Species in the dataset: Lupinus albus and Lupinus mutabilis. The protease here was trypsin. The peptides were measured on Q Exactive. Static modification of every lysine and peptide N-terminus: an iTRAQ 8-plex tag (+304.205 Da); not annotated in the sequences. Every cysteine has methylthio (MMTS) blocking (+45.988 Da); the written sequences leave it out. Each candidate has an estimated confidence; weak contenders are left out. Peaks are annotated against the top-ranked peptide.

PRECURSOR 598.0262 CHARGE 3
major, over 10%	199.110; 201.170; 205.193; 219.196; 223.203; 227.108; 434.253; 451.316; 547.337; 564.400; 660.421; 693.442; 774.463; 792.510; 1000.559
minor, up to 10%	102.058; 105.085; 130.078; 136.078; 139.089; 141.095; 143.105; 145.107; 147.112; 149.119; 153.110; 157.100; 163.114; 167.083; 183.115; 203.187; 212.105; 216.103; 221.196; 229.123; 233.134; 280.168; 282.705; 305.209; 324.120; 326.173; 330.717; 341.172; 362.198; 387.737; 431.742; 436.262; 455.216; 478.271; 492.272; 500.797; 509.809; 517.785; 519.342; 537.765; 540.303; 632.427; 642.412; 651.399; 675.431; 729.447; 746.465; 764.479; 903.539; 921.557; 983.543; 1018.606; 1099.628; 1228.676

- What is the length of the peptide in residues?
  Peptide length = 10 residues.

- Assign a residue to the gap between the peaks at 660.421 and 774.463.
  The two peaks differ by 114.042; this matches asparagine (N), residue mass 114.043.

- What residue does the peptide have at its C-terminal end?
  Lysine, i.e. K.

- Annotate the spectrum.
  451.316	y1 +K
564.400	y2 +I
282.705	y2^2
693.442	y3 +E
792.510	y4 +V
921.557	y5 +E
1018.606	y6 +P
509.809	y6^2
434.253	b1 +E
547.337	b2 +L
660.421	b3 +I
774.463	b4 +N
1000.559	b6 +PE
1099.628	b7 +V
1228.676	b8 +E
675.431	y3-H2O
903.539	y5-H2O
500.797	y6-H2O^2
642.412	b3-H2O
519.342	a2
632.427	a3
746.465	a4
455.216	internal-PEVE

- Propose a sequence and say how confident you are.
  #1 ELINPEVEIK - almost certain, 99%

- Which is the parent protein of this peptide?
  UDP-glucuronate decarboxylase (LLUT_LOCUS30192, A0AAV1Y563, Lupinus luteus), residues 284 to 293 (other genes whose proteins hold it: 1).

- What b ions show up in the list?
  b1, b2, b3, b4, b6, b7 and b8.

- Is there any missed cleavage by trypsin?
  No missed sites.

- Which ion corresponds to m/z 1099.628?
  m/z 1099.628 = b7; the first 7 residues (ELINPEV), charge 1+.